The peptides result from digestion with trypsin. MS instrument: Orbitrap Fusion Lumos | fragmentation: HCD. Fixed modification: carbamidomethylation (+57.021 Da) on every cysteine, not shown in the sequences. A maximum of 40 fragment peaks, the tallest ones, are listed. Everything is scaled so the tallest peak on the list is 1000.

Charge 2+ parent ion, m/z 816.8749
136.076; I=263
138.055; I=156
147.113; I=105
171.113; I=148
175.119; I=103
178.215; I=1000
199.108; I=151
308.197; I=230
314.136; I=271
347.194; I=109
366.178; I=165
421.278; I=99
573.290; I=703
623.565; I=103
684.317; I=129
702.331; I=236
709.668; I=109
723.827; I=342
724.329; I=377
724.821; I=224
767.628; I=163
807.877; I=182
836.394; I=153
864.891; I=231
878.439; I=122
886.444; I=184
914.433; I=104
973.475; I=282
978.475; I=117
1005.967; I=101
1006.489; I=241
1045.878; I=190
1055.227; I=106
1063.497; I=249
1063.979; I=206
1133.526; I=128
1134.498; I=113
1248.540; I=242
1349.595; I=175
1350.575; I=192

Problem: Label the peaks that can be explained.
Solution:
y1 +K: 147.11
y3 +AE: 347.19
y5 +PE: 573.29
y6 +E: 702.33
y8 +AI: 886.44
y9 +S: 973.48
y10 +C: 1133.53
y11 +D: 1248.54
y12 +T: 1349.60
y13(2+) +P: 723.83
y6-H2O: 684.32
p-H2O(2+): 807.88
internal PTD: 314.14
y13(2+) 13C: 724.33

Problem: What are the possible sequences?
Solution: VSPTDCSAIEPEAEK
ID confidence: 99%

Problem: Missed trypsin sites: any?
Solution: Count: 0.

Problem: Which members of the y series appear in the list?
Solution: y1, y3, y5, y6, y8, y9, y10, y11, y12 and y13.